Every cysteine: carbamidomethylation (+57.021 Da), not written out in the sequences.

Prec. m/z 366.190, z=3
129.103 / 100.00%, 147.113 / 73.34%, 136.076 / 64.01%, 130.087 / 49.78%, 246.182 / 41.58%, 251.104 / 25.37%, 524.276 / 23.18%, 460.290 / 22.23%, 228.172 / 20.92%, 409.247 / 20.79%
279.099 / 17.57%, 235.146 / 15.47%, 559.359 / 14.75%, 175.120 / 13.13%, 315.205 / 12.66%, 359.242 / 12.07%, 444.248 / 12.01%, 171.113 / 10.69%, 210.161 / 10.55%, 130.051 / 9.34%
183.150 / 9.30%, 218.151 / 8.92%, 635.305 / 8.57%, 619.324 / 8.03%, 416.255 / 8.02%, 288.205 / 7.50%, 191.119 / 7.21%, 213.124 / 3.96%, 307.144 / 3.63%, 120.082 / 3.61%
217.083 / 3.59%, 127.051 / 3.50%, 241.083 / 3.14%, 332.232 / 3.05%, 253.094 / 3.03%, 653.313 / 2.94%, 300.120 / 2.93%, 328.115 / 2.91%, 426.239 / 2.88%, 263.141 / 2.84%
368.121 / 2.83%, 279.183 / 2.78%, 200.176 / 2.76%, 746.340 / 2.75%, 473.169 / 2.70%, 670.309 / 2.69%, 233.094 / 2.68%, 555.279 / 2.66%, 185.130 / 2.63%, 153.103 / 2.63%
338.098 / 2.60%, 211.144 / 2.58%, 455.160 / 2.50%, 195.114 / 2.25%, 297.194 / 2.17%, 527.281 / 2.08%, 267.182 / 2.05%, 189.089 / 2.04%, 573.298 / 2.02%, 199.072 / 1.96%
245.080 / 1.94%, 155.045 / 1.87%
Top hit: KVSEEDYVK (0.99)
Chemical formula: C48H77N11O18
Calculated monoisotopic mass: 1095.5448 Da
Explained intensity: 74%
Bond coverage: 7 of 8
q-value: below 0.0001
Neutral mass: 1095.548 Da
Explained peaks:
- y1-H2O+, 129.103
- y1-NH3+, 130.087
- immonium Y, 136.076
- y1+, 147.113
- internal SE-CO, 189.089
- internal SE-H2O, 199.072
- a2+, 200.176
- b2-H2O+, 210.161
- b2-NH3+, 211.144
- internal SE, 217.083
- b2+, 228.172
- internal YV-CO, 235.146
- internal ED, 245.080
- y2+, 246.182
- internal DY-CO, 251.104
- internal YV, 263.141
- internal DY, 279.099
- b3-H2O+, 297.194
- b3+, 315.205
- y3+, 409.247
- a4+, 416.255
- b4-H2O+, 426.239
- b4+, 444.248
- y4+, 524.276
- b5-H2O+, 555.279
- b5+, 573.298
- y5-H2O+, 635.305
- y5+, 653.313
- b6-H2O+, 670.309

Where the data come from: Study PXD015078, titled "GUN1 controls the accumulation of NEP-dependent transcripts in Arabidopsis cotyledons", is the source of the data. The sample under study is from Arabidopsis thaliana. Experimental condition: strain: Col-0; genotype: wild type; material: seedlings (cotyledons); treatment: lincomycin; time: 6 days after sowing; extract: soluble protein fraction. Proteins were subjected to digestion with trypsin. MS used: Q Exactive.